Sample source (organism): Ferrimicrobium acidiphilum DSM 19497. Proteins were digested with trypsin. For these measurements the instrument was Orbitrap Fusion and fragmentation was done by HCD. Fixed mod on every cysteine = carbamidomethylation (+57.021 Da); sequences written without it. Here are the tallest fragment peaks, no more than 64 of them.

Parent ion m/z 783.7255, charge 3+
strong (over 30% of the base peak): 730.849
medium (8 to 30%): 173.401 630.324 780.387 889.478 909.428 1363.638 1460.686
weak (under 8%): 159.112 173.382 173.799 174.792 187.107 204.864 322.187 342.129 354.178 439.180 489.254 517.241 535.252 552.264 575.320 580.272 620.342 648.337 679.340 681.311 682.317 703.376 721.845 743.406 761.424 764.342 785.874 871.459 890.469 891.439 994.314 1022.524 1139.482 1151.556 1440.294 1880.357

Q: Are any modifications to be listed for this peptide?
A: Modifications to report: none.

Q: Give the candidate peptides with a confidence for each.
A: SVAGGYLLQPPDELETVEEFR - confident

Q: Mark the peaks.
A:
- 159.112: a(2)
- 187.107: b(2)
- 322.187: y(2)
- 342.129: internal-PDE
- 354.178: b(5)-18
- 439.180: internal-PPDE
- 517.241: b(6)-18
- 535.252: b(6)
- 552.264: internal-PPDEL
- 580.272: y(4)
- 620.342: a(7)
- 630.324: b(7)-18
- 648.337: b(7)
- 679.340: y(5)
- 681.311: internal-PPDELE
- 682.317: y(11)(2+)
- 721.845: y(12)-18(2+)
- 730.849: y(12)(2+)
- 743.406: b(8)-18
- 761.424: b(8)
- 780.387: y(6)
- 785.874: y(13)-18(2+)
- 871.459: b(9)-18
- 889.478: b(9)
- 909.428: y(7)
- 1022.524: y(8)
- 1151.556: y(9)
- 1363.638: y(11)
- 1460.686: y(12)

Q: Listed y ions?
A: y2, y4, y5, y6, y7, y8, y9, y11 and y12.

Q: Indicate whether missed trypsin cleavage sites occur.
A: No missed sites.